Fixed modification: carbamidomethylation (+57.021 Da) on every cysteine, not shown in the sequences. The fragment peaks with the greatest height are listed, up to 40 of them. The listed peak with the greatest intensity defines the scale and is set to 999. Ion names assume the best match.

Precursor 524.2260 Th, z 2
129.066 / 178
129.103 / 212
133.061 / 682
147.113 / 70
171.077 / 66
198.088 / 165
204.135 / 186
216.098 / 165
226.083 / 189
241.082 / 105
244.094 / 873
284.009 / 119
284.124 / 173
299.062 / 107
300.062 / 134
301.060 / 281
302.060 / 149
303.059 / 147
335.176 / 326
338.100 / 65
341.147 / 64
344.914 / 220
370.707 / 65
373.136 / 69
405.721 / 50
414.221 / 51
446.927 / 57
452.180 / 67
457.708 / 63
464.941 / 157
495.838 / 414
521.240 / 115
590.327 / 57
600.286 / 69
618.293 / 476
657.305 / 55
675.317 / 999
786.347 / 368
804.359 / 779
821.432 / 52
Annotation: 675.317: y7; 244.094: b2; 804.359: y8; 618.293: y6; 786.347: y8-H2O; 335.176: y3; 129.103: y1-H2O; 226.083: b2-H2O; 204.135: y2; 284.124: internal EGP; 216.098: a2; 521.240: y5; 147.113: y1; 373.136: b3; 600.286: y6-H2O; 341.147: internal EGPG; 457.708: y9-H2O++; 657.305: y7-H2O
Likeliest peptide: N[Deamidated]QEGPGEMGK - moderate; else NQ[Deamidated]EGPGEMGK - very weak
Protein: Polypeptide N-acetylgalactosaminyltransferase 13 (GALNT13, Q8IUC8)
Protein's organism: Homo sapiens
Neutral mass: 1046.437 Da

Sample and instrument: Organism: Homo sapiens. The sample was digested using trypsin. Peptide fragmentation: HCD.